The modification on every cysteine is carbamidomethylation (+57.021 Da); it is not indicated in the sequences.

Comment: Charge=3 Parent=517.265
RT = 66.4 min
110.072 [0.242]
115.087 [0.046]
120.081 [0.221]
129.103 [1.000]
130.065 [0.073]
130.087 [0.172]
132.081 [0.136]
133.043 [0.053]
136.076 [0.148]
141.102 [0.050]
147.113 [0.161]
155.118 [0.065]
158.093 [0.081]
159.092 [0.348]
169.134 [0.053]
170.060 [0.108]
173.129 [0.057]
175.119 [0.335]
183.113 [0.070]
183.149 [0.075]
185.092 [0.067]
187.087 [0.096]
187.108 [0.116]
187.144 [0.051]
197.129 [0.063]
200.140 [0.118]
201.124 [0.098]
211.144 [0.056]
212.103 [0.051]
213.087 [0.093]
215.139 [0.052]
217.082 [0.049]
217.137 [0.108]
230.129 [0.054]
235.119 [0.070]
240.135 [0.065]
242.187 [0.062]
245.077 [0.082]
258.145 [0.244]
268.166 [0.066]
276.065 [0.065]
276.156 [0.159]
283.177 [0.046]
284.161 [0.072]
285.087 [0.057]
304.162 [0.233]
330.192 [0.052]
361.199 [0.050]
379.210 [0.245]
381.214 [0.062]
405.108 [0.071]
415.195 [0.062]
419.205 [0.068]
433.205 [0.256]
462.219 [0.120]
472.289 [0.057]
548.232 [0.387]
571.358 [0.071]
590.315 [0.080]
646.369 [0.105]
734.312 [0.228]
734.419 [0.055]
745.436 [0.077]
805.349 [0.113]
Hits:
1) LQHPLGVAWDEER [0.99]
Elemental formula: C69H104N20O21 | Calculated monoisotopic mass: 1548.7685 Da | Cleavages seen: 8 of 12 | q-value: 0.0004 | Organism: Mus musculus | Order taken from the database: L1-H3, P4-G6
Matched peaks: 548.232 is y4, 159.092 is imm(W), 175.119 is y1, 433.205 is y3, 379.210 is b3, 110.072 is imm(H), 304.162 is y2, 734.312 is y5, 805.349 is y6, 646.369 is b6, 158.093 is y1-NH3, 745.436 is b7, 268.166 is int. PLG, 415.195 is y3-H2O, 361.199 is b3-H2O

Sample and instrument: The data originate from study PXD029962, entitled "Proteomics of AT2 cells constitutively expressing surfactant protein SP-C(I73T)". Species: Mus musculus. The peptides result from digestion with trypsin. Run on Q Exactive HF, fragmented with HCD.